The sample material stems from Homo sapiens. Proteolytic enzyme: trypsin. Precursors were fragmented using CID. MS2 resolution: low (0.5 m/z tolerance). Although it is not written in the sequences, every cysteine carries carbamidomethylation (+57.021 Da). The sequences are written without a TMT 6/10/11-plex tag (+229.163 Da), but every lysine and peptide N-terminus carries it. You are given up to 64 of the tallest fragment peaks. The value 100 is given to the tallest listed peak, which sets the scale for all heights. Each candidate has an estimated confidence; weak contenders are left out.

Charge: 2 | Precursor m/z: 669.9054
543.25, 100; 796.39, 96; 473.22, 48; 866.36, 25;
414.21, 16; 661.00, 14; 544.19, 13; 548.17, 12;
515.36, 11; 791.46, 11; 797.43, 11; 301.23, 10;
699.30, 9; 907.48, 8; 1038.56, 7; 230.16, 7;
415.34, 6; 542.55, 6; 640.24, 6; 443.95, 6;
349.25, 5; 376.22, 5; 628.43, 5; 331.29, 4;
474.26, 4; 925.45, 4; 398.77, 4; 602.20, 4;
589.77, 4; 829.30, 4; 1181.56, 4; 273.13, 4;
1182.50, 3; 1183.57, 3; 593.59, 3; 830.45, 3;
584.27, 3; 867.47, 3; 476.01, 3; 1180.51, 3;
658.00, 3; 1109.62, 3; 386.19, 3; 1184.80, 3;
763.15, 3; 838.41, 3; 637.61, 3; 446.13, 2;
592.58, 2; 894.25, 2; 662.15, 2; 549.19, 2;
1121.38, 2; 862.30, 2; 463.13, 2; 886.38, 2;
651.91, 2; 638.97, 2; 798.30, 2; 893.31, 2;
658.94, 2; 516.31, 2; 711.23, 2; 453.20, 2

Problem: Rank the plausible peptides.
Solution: ALEPPEPK, 99%

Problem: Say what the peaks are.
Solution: 376.22 is y1, 473.22 is y2, 602.20 is y3, 699.30 is y4, 796.39 is y5, 398.77 is y5^2, 925.45 is y6, 1038.56 is y7, 301.23 is b1, 414.21 is b2, 543.25 is b3, 640.24 is b4, 866.36 is b6, 584.27 is y3-H2O, 907.48 is y6-H2O, 273.13 is a1, 386.19 is a2, 515.36 is a3, 838.41 is a6, 661.00 is p-H2O^2, 474.26 is y2 M+1, 544.19 is b3 M+1, 797.43 is y5 M+1, 867.47 is b6 M+1

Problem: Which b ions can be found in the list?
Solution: b1, b2, b3, b4 and b6.